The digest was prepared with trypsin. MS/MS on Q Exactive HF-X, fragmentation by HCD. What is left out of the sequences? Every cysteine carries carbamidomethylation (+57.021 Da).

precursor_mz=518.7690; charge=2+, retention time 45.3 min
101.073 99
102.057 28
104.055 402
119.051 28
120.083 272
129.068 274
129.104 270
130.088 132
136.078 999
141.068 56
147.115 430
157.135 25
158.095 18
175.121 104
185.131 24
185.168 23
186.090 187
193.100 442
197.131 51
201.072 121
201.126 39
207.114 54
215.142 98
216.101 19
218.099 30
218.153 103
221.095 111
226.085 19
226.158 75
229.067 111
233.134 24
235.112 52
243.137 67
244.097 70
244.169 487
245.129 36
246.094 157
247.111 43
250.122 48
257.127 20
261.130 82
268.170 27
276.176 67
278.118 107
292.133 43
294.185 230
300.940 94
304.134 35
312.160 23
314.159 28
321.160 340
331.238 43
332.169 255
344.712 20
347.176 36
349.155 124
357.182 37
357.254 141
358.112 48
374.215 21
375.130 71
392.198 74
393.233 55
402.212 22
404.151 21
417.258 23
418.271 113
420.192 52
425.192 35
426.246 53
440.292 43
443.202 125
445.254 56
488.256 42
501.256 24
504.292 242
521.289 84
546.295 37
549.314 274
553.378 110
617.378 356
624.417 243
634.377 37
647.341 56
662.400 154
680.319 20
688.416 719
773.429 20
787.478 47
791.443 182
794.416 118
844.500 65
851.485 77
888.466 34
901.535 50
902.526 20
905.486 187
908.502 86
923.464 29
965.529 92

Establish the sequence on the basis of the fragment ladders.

For the precursor at m/z 518.7690 in charge state 2+, the neutral mass is 1035.523 Da.

y series | from C-terminus | start H2O + H+ (19.018):
y1 147.115: +128.097 = K
y2 218.153: +71.038 = A
y3 331.238: +113.085 = L/I
y4 418.271: +87.033 = S
y5 549.314: +131.043 = M
y6 662.400: +113.086 = L/I
y7 791.443: +129.043 = E
y8 905.486: +114.043 = N
Gap from the last y ion to MH+: 131.04 = M

MNEIMSLAK matches; calculated mass 1035.509 Da. Telling L from I takes more than these masses.

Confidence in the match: 99%
Labelled peaks: 147.115 (y1) | 104.055 (immonium M) | 549.314 (y5) | 129.104 (y1-H2O) | 332.169 (int. IMS) | 905.486 (y8) | 791.443 (y7) | 246.094 (b2) | 662.400 (y6) | 130.088 (y1-NH3) | 418.271 (y4) | 229.067 (b2-NH3) | 218.153 (y2) | 445.254 (int. IMSL) | 358.112 (b3-NH3) | 331.238 (y3) | 201.126 (y2-NH3) | 357.182 (int. NEI) | 888.466 (y8-NH3) | 218.099 (a2) | 102.057 (immonium E) | 314.159 (int. IMS-H2O) | 773.429 (y7-H2O)
Likely interfering peptide: AGGYAIM[Oxidation]LPK (2+, m/z 518.78): 129.068 (b2) | 186.090 (b3) | 244.169 (y2) | 349.155 (b4) | 357.254 (y3) | 420.192 (b5) | 504.292 (y4) | 617.378 (y5) | 680.319 (b7) | 688.416 (y6) | 851.485 (y7) | 908.502 (y8) | 965.529 (y9)